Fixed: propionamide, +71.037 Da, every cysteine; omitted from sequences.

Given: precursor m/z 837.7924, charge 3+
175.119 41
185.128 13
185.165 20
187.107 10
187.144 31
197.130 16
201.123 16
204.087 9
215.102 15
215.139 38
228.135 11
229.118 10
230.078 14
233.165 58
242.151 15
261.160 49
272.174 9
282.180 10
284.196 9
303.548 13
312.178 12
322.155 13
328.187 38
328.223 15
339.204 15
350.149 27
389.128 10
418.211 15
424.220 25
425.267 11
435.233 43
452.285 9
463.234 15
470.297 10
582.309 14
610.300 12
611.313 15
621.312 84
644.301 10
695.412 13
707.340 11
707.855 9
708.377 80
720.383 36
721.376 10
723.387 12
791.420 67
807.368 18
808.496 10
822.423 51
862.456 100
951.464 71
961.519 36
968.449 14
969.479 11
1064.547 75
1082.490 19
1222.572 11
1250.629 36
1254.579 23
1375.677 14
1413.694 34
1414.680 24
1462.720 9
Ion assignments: y1 (175.119), a2 (187.144), b2-H2O (197.130), b2 (215.139), internal VAA (242.151), internal PAL (282.180), internal LVA (284.196), b3 (328.223), internal GPAL (339.204), internal SGDE (389.128), y3-NH3 (418.211), y3 (435.233), b5-H2O (452.285), b5 (470.297), y4 (621.312), b8 (695.412), y5 (720.383), y6 (791.420), b9 (808.496), y7 (862.456), y8 (961.519), y13 (1462.720)
Sequence: TLLAAGPALIQSGDELVAAVWPYR
Match confidence: 99%
Molecular formula: C116H183N29O33
Calculated mass: 2510.3533 Da
Precursor error: +0.8 ppm
Backbone bonds with an ion: 13 of 23
Source protein: Endoplasmic reticulum transmembrane helix translocase (ATP13A1, F1MYA8)
Residues: 29-52
Protein's organism: Bos taurus
Precursor neutral mass: 2510.355 Da
Order not fixed by the main ion series: T1-L2, G6-A8, I10-Q11, S12-L16, P22-Y23
Likely co-fragmented peptide: VDIVAINDPFIDLHYMVYM[+15.9949]FQYDSTHGK [z=4] - b2 (215.102), b3 (328.187), y6 (644.301), y7 (807.368), y9 (1082.490)

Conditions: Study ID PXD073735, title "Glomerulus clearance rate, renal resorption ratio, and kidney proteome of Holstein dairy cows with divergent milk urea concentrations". This one is from Bos taurus. Sample details: strain: German Holstein; material: kidney cortex and medulla; medium: total mixed ration, 15% crude protein. Protease: trypsin. The measurements were made on Q Exactive HF.